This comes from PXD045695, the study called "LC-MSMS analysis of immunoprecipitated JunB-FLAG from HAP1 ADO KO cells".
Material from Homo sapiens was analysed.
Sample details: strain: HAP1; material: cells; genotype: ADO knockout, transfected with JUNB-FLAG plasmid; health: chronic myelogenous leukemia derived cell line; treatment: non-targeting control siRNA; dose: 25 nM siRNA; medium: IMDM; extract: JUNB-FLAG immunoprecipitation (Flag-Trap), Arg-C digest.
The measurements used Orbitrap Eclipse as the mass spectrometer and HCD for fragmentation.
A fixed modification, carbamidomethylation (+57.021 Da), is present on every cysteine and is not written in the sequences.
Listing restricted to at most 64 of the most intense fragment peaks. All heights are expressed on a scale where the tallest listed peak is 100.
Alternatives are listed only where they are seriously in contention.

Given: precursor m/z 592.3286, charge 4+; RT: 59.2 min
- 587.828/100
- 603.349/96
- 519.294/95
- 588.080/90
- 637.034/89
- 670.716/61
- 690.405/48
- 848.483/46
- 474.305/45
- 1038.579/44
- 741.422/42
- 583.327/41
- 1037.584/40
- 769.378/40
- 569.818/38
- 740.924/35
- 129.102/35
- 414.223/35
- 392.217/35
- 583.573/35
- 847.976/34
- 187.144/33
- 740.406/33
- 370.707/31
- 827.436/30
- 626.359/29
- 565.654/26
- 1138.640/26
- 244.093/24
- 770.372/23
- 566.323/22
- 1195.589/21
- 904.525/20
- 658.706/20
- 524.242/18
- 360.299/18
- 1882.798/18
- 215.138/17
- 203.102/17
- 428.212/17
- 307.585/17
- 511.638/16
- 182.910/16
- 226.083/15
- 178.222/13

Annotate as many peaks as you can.
187.144 internal LT-CO
203.102 internal TT
215.138 internal LT
226.083 b2-H2O
244.093 b2
370.707 y6++
414.223 y7++
474.305 y4
519.294 y9++
565.654 y15+++
569.818 y10++
587.828 prec-H2O++++
588.080 prec-NH3++++
603.349 y5
626.359 y11++
637.034 y17+++
670.716 y18+++
690.405 y12++
740.406 y6
740.924 y13++
741.422 y13++ iso1
769.378 b7-H2O
770.372 b7-NH3
827.436 y7
847.976 y15++
848.483 y15++ iso1
904.525 y16++
1037.584 y9
1038.579 y9 iso1
1138.640 y10

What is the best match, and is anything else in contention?
1. QDLTTLDVTKLTPLSHEVISR | 0.99

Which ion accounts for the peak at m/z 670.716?
The ion y18+++ gives the peak at m/z 670.716; it corresponds to the last 18 residues (TTLDVTKLTPLSHEVISR), charge 3+.